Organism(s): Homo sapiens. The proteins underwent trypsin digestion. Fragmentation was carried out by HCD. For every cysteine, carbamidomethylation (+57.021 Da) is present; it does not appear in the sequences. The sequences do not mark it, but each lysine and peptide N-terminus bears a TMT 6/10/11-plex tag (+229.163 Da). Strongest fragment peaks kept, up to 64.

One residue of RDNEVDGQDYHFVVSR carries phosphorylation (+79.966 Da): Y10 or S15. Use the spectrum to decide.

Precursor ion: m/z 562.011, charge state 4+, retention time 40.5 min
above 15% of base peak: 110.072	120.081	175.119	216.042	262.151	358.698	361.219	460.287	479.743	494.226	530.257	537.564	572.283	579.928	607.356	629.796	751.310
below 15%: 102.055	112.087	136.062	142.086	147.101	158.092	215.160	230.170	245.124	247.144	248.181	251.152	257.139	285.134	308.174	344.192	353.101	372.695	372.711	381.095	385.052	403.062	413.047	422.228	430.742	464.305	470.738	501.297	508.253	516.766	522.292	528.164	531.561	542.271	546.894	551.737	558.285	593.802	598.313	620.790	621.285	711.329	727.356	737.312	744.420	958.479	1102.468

A modification at Y10 accounts for y3 at 361.219, y4 at 460.287 and y5 at 607.356, whereas one at S15 does not. The site is Y10, that is, RDNEVDGQDY[Phospho]HFVVSR.

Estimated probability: 0.99
Fragment annotation:
  629.796 b9²⁺
  110.072 imm H
  607.356 y5
  479.743 b6²⁺
  460.287 y4
  216.042 imm Y(ph)
  361.219 y3
  175.119 y1
  751.310 b10²⁺
  120.081 imm F
  262.151 y2
  494.226 y7²⁺
  572.283 b8²⁺
  245.124 y2-NH3
  372.695 b4²⁺
  744.420 y6
  621.285 b9-NH3²⁺
  381.095 internal-Y[Phospho]H
  546.894 b11³⁺
  372.711 y6²⁺
  727.356 b4-NH3
  251.152 b2²⁺
  158.092 y1-NH3
  353.101 internal-Y[Phospho]H-CO
  620.790 b9-H2O²⁺
  508.253 b7²⁺
  247.144 internal-FV
  598.313 b3-NH3
  257.139 internal-HF-CO
  112.087 imm R-NH3
  501.297 b2
  230.170 cleaved tag
  528.164 internal-Y[Phospho]HF
  1102.468 y8
  422.228 b5²⁺
  551.737 y8²⁺
  102.055 imm E
  344.192 y3-NH3
  958.479 b6
  308.174 b3²⁺
  470.738 b6-H2O²⁺
  285.134 internal-HF